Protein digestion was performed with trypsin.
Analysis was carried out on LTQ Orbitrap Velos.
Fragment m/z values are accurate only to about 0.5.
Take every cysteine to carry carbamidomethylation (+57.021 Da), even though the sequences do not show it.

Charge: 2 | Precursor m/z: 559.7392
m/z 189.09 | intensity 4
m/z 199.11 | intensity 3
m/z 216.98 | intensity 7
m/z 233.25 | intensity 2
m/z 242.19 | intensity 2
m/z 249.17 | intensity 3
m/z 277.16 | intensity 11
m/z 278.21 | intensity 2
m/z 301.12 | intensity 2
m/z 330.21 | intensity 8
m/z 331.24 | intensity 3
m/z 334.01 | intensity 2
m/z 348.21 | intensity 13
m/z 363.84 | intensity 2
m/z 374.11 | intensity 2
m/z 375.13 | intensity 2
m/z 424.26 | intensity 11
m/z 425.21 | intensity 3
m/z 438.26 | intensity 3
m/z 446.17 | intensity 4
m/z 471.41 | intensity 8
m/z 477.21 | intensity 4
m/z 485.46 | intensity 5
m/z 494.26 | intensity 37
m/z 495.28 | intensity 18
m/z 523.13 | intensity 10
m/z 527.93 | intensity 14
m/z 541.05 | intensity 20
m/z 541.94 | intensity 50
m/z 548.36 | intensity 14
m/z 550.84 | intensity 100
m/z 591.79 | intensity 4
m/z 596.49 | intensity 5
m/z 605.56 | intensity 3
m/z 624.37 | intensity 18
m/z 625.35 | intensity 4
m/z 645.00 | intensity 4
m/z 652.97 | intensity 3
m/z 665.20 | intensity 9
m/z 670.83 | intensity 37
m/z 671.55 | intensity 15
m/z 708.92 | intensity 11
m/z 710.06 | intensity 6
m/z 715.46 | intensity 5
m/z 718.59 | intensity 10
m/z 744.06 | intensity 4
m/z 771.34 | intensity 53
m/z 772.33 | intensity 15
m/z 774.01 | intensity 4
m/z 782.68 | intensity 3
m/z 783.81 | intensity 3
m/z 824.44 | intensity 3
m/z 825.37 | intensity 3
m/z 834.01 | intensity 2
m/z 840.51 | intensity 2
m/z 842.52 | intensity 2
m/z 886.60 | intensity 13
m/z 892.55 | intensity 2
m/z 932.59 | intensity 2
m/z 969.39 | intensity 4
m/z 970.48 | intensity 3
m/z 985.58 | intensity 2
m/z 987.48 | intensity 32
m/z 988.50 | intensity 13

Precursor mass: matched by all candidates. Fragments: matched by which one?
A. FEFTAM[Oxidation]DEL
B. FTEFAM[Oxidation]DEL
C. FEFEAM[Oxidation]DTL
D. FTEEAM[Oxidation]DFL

Selected: C, FEFEAM[Oxidation]DTL.

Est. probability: 0.99
Fragment ions: 233.25 y2, 348.21 y3, 495.28 y4, 842.52 y7, 277.16 b2, 424.26 b3, 624.37 b5, 771.34 b6, 987.48 b8, 330.21 y3-H2O, 477.21 y4-H2O, 548.36 y5-H2O, 824.44 y7-H2O, 969.39 b8-H2O, 249.17 a2, 550.84 parent-H2O(2+), 425.21 b3 13C, 625.35 b5 13C, 772.33 b6 13C, 970.48 b8-H2O 13C, 988.50 b8 13C